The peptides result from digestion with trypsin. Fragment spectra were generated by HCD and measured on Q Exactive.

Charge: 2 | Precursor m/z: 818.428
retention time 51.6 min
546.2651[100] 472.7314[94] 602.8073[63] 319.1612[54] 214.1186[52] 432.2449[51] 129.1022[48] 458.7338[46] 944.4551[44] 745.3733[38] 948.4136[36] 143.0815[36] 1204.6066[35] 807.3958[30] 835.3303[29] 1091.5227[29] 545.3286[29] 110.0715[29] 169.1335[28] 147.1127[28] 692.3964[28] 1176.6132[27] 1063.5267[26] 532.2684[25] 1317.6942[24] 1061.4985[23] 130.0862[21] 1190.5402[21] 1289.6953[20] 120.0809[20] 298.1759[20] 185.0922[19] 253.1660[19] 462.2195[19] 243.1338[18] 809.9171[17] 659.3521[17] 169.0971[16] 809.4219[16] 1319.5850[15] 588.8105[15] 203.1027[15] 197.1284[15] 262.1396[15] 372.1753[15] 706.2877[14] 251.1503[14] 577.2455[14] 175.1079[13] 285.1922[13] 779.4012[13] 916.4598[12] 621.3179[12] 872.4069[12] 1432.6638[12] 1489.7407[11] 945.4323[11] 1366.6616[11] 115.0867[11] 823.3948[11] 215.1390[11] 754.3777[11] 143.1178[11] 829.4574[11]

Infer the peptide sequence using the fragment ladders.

The precursor at m/z 818.428 with charge 2+ has a neutral mass of 1634.841 Da.

Start at 19.018 (water plus a proton) and follow the y series from the C-terminus:
y1 147.1127: +128.0949 = K
y2 262.1396: +115.0269 = D
y3 319.1612: +57.0216 = G
y4 432.2449: +113.0837 = L/I
y5 545.3286: +113.0837 = L/I
y6 692.3964: +147.0678 = F
y7 829.4574: +137.0610 = H
y(n) 1366.6616: +537.2042 = a gap, not read here
Last y -> MH+ (whole peptide): 269.19 = a gap that may be L/I + R (this step gives no order)

b ions read from the N-terminal end; the starting point is a proton (1.007):
b(n) 621.3179: +620.3106 = a gap, not read here
b(n) 807.3958: +186.0779 = W
b(n) 944.4551: +137.0593 = H
b(n) 1091.5227: +147.0676 = F
b(n) 1204.6066: +113.0839 = L/I
b(n) 1317.6942: +113.0876 = L/I
b(n) 1489.7407: +172.0465 = a gap that may be D + G (this step gives no order)
Gap between the last b ion and the whole peptide (MH+, less water): 128.10 = K

Between the cleavages of b 621.3179 and y 1366.6616, by the precursor mass: 351.12 = a gap, not read here

Partial sequence: <269.19><351.12>WHFLLGDK. Each L may be isoleucine.

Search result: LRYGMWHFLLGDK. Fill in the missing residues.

The gap of 269.19 is LR, calculated 269.185.
The gap of 351.12 is YGM, calculated 351.125.
Whole peptide: calculated 1634.839 Da, measured 1634.841.

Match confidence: very high
Fragment matches: 110.07 (imm H), 120.08 (imm F), 129.10 (y1-H2O+), 130.09 (y1-NH3+), 147.11 (y1+), 253.17 (b2-NH3+), 262.14 (y2+), 319.16 (y3+), 432.24 (y4+), 472.73 (b7++), 545.33 (y5+), 546.27 (b8++), 602.81 (b9++), 621.32 (b5+), 659.35 (b10++), 692.40 (y6+), 745.37 (b12++), 779.40 (a6+), 807.40 (b6+), 809.42 (parent-H2O++), 809.92 (parent-NH3++), 829.46 (y7+), 916.46 (a7+), 944.46 (b7+), 1063.53 (a8+), 1091.52 (b8+), 1176.61 (a9+), 1204.61 (b9+), 1289.70 (a10+), 1317.69 (b10+), 1366.66 (y11+), 1489.74 (b12+)